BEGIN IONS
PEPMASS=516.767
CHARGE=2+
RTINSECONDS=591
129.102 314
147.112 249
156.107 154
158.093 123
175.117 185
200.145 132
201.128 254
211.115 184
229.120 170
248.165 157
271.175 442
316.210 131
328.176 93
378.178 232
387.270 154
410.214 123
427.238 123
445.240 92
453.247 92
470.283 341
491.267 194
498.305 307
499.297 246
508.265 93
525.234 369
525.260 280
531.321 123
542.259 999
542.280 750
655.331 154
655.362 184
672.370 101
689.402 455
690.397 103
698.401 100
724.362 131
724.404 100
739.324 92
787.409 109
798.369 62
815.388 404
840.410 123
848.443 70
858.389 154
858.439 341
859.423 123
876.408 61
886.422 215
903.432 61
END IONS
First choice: RAAQDLC[+57.0215]AK
Estimated probability: 99%
Modifications: carbamidomethylation on C7; Molecular formula: C41H73N15O14S; Calculated mass: 1031.5182 Da; Share of listed intensity explained: 50%; Bonds covered: 6 of 8; Precursor neutral mass: 1031.519 Da
Identified fragments: y1 +K at 147.112, y3 +C[+57.0215]A at 378.178, y4 +L at 491.267, y8 at 876.408, b4 at 427.238, b5 +D at 542.259, b6 +L at 655.362, b6(2+) at 328.176, b7 +C[+57.0215] at 815.388, b8 +A at 886.422, y1-H2O at 129.102, y2-NH3 at 201.128, y8-H2O at 858.389, y8-NH3 at 859.423, b2-NH3 at 211.115, b4-NH3 at 410.214, b5-NH3 at 525.234, b7-NH3 at 798.369, a2 at 200.145, a3 at 271.175, precursor-NH3(2+) at 508.265, int. DL at 229.120

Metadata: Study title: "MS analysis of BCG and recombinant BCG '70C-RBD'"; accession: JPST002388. Peptides were produced with trypsin as the protease. Run on TripleTOF 5600.